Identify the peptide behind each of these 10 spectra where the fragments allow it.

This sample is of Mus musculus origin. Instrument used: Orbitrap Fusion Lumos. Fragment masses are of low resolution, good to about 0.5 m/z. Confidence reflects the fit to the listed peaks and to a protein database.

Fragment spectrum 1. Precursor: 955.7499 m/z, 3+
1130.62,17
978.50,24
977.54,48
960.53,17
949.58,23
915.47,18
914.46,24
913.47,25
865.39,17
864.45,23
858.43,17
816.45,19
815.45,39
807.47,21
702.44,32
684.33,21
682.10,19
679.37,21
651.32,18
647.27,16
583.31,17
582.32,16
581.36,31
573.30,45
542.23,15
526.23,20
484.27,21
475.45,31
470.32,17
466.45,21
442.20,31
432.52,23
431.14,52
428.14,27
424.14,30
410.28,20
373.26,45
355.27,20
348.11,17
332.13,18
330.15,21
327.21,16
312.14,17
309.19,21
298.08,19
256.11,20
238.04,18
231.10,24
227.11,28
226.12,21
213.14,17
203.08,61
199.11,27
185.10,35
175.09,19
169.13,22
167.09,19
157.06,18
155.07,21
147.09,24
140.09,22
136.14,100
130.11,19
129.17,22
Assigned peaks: none made
Sequence: none found

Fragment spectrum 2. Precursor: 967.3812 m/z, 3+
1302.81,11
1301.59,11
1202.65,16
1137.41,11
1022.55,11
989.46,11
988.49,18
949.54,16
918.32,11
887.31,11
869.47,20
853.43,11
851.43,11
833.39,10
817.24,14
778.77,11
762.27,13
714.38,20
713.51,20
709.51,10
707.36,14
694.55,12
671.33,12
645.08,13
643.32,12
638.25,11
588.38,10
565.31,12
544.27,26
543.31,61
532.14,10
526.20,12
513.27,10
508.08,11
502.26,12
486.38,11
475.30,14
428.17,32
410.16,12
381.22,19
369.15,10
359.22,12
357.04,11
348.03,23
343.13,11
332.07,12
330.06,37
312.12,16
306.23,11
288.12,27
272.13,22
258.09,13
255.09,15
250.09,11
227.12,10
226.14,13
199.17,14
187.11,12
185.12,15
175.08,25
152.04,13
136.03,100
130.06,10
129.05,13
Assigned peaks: none made
Sequence: no confident match

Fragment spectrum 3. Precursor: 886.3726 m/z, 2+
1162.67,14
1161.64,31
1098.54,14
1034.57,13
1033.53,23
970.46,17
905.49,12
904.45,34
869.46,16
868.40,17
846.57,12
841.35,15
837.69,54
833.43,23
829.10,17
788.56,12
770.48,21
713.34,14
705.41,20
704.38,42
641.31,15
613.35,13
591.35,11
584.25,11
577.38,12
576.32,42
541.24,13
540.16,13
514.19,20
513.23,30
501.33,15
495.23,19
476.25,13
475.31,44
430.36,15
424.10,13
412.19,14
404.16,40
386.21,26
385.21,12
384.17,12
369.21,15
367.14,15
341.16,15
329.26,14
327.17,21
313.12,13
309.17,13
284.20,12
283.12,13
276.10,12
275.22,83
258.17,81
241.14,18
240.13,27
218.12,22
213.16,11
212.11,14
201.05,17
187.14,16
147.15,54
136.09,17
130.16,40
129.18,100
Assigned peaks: none made
Sequence: none found

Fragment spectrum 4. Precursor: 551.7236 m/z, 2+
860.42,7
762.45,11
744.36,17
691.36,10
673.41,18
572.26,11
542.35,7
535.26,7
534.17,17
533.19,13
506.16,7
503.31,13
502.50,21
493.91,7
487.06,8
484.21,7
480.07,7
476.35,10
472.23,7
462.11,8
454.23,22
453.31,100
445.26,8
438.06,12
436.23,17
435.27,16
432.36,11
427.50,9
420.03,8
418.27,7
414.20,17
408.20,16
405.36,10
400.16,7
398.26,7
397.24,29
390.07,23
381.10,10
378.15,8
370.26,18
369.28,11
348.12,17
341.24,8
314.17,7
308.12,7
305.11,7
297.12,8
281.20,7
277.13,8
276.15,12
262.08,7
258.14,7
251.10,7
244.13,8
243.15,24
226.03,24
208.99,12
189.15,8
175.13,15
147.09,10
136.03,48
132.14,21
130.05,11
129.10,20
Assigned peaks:
y1-H2O 129.10
y1 147.09
b2-NH3 226.03
b2 243.15
y2-H2O 258.14
y2 276.15
b3-NH3 297.12
b3 314.17
b4-H2O 397.24
y4-H3PO4 432.36
b5-H2O 484.21
y7-H3PO4 691.36
y8-H3PO4 762.45
y8 860.42
Sequence: NQATSASS[+79.9663]EK
ID confidence: 50%
Close rivals: NQATSAS[+79.9663]SEK 50%
Same sequence; the site is what is uncertain.

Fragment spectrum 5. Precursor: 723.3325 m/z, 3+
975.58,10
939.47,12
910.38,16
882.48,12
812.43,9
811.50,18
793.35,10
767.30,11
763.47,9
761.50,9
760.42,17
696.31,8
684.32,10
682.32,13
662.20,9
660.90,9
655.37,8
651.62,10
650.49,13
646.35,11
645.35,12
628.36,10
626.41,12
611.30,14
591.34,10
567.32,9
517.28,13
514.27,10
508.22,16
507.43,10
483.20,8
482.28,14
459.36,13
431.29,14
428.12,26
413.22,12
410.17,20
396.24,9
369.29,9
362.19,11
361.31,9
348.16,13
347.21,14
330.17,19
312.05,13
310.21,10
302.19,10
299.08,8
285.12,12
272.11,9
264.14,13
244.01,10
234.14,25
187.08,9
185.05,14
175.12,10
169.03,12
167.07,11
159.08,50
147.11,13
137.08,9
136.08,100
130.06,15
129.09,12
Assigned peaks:
y1-H2O 129.09
y1-NH3 130.06
y1 147.11
immonium W 159.08
y2 234.14
y3-NH3 330.17
y3 347.21
b4-H3PO4 413.22
y5 517.28
b6-H3PO4 611.30
y6-NH3 628.36
y6 645.35
b11^2 655.37
b7-H3PO4 682.32
y7 760.42
y7+i 761.50
b9-H3PO4 910.38
Sequence: DDLS[+79.9663]PTAEVWDVDQGLISK
ID confidence: 75%
Close rivals: DDLSPT[+79.9663]AEVWDVDQGLISK 25%
Same sequence; the site is what is uncertain.

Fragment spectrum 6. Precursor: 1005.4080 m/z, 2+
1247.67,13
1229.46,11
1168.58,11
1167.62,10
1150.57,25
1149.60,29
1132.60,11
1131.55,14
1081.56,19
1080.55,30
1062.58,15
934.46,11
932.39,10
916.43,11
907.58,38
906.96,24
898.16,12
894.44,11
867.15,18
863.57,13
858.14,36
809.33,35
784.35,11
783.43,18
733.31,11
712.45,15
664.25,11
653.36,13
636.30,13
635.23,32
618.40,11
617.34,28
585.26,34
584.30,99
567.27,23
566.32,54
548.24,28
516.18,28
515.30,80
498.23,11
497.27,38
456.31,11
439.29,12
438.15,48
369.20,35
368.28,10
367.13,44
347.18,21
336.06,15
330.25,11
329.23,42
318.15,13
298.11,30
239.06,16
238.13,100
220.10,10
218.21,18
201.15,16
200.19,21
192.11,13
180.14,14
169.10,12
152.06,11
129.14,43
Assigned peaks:
y1-H2O 129.14
y2-H2O 200.19
y2 218.21
b3-H3PO4 238.13
b3-H2O 318.15
b3 336.06
y3 347.18
b4-H3PO4 367.13
b4-H3PO4+i 368.28
b5-H3PO4 438.15
b5-H3PO4+i 439.29
y5 515.30
y5+i 516.18
b6-H3PO4 566.32
b6-H3PO4+i 567.27
y6-H3PO4 584.30
y6-H3PO4+i 585.26
b6 664.25
y7-H3PO4 712.45
b7-H3PO4 733.31
y8-H3PO4 783.43
y8-H3PO4+i 784.35
y11-H3PO4 1080.55
b12-H3PO4 1229.46
y12-H3PO4 1247.67
Sequence: S[+79.9663]PAEAKS[+79.9663]PAEAKS[+79.9663]PAEAK via the M+1 peak
ID confidence: 99%

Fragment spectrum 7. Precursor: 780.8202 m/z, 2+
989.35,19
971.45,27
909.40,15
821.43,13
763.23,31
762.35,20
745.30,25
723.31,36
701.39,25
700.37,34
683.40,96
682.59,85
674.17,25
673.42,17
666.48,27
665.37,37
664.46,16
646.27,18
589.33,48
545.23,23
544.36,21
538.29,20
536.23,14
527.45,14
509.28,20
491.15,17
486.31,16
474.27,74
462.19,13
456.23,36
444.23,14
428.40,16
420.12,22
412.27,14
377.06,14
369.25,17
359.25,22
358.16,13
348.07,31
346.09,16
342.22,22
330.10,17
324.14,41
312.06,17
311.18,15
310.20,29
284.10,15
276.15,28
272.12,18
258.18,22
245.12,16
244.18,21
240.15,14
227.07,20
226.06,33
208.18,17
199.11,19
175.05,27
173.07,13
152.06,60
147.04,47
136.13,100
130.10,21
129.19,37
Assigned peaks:
a1 129.19
y1 147.04
b2-H2O 226.06
b2 244.18
y2-H2O 258.18
y2 276.15
b3-NH3 324.14
y3-H2O 359.25
y3 377.06
b4 428.40
y4 474.27
b5-H2O 509.28
b5 527.45
y6 700.37
b7-H3PO4 763.23
b9-H3PO4 989.35
Sequence: RSPSVS[+79.9663]S[+79.9663]PEPTEK
ID confidence: 55%
Close rivals: RS[+79.9663]PSVSS[+79.9663]PEPTEK 20%; RS[+79.9663]PSVS[+79.9663]SPEPTEK 15%
Same sequence; the site is what is uncertain.

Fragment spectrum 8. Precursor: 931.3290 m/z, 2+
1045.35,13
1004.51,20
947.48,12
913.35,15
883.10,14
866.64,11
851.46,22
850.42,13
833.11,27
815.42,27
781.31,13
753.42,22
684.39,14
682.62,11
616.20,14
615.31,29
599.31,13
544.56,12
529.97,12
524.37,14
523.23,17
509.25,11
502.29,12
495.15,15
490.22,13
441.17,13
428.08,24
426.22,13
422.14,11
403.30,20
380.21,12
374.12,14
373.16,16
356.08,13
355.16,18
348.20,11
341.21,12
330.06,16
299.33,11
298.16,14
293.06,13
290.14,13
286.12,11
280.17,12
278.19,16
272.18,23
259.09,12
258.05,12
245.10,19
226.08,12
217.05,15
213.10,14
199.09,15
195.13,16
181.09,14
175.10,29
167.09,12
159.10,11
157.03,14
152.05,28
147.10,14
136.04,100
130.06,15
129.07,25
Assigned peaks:
b2-H3PO4 or y1-H2O 157.03
y1 175.10
b3-H3PO4 or y2-H2O 272.18
y2 290.14
y3 403.30
y5 615.31
y5+i 616.20
y6-H3PO4 684.39
b7-H2O 781.31
Sequence: SS[+79.9663]DEENGPPSS[+79.9663]PDLDR
ID confidence: 45%
Close rivals: S[+79.9663]SDEENGPPSS[+79.9663]PDLDR 35%; SSDEENGPPS[+79.9663]S[+79.9663]PDLDR 5%
Same sequence; the site is what is uncertain.

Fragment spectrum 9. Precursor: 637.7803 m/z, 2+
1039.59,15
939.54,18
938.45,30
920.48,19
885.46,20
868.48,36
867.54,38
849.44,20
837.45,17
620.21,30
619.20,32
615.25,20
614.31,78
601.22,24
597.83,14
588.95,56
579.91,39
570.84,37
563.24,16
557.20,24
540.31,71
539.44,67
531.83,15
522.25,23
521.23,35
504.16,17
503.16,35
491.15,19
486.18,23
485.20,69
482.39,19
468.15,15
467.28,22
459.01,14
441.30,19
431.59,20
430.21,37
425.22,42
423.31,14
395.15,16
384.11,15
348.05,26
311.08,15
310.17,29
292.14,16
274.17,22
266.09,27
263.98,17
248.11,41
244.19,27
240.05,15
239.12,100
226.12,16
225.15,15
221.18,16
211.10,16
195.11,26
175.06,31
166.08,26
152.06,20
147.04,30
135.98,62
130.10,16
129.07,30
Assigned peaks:
y1 175.06
a2 211.10
b2-H2O 221.18
b2 239.12
b3-H2O 292.14
b3 310.17
y4 430.21
b6-H3PO4 563.24
precursor-H3PO4^2 588.95
y6 614.31
y6+i 615.25
y9-H3PO4 867.54
y10-H3PO4 938.45
y10-H3PO4+i 939.54
y11-H3PO4 1039.59
Sequence: HTAPSS[+79.9663]PSPGTR
ID confidence: 65%
Close rivals: HTAPS[+79.9663]SPSPGTR 30%
Same sequence; the site is what is uncertain.

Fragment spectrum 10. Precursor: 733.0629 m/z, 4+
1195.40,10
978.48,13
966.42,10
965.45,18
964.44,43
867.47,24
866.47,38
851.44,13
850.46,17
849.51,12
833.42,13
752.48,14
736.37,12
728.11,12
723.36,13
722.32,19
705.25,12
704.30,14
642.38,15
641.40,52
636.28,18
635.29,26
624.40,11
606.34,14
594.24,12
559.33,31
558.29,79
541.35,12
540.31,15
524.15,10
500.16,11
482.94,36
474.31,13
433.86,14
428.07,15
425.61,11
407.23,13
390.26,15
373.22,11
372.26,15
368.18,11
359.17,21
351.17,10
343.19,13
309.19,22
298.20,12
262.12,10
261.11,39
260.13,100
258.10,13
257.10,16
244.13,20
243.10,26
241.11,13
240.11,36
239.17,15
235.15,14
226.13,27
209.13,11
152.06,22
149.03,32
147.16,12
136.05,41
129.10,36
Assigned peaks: none made
Sequence: not identified